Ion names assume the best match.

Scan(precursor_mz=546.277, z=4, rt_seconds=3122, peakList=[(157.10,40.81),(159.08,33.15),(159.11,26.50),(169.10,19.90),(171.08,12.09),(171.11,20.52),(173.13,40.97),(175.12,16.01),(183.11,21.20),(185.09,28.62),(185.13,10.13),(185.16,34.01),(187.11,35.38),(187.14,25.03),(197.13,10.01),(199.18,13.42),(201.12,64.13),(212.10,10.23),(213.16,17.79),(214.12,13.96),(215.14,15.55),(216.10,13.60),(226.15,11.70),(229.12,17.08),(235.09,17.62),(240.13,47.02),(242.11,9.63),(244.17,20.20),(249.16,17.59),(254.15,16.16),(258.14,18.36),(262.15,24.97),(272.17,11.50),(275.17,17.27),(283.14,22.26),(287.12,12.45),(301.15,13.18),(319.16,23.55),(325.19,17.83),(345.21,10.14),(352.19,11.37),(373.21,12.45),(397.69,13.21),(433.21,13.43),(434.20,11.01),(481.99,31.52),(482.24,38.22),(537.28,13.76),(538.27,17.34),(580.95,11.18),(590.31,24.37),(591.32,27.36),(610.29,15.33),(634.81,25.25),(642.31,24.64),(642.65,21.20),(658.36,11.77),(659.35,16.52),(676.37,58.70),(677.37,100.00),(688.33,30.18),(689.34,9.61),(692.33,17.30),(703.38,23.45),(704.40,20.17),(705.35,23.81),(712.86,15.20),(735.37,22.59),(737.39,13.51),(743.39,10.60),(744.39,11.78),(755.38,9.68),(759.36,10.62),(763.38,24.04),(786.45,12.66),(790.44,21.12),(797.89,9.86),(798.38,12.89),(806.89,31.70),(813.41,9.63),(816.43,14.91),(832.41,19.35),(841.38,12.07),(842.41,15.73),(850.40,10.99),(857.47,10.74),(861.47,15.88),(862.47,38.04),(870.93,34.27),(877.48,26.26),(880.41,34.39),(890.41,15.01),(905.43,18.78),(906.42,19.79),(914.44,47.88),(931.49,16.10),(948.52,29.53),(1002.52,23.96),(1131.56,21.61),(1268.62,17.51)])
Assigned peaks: 319.16 = y3 +GDK, 352.19 = y6^2 +LRD, 832.41 = y7 +E, 931.49 = y8 +V, 1002.52 = y9 +A, 1131.56 = y10 +E, 1268.62 = y11 +H, 634.81 = y11^2, 712.86 = y13^2 +GV, 763.38 = y14^2 +T, 806.89 = y15^2 +S, 538.27 = y15^3, 842.41 = y16^2 +A, 870.93 = y17^2 +G, 580.95 = y17^3, 642.31 = y19^3 +PS, 481.99 = y19^4, 159.08 = b2 +AS, 258.14 = b3 +V, 914.44 = b11, 301.15 = y3-H2O, 797.89 = y15-H2O^2, 798.38 = y15-NH3^2, 905.43 = y18-H2O^2, 240.13 = b3-H2O, 216.10 = int(SGA), 242.11 = int(PSG), 482.24 = y19^4 M+1
Peptide: ASVPSGASTGVHEAVELRDGDK
How sure: 0.90
Formula: C90H148N28O35
Monoisotopic mass: 2181.0662 Da
Explained intensity: 29%
Neutral mass: 2181.079 Da
Stretches of unproven order: A1-S2, P4-S5, G10-V11, L17-D19, G20-K22

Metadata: Digestion: trypsin. MS instrument: Q Exactive Plus | fragmentation: HCD.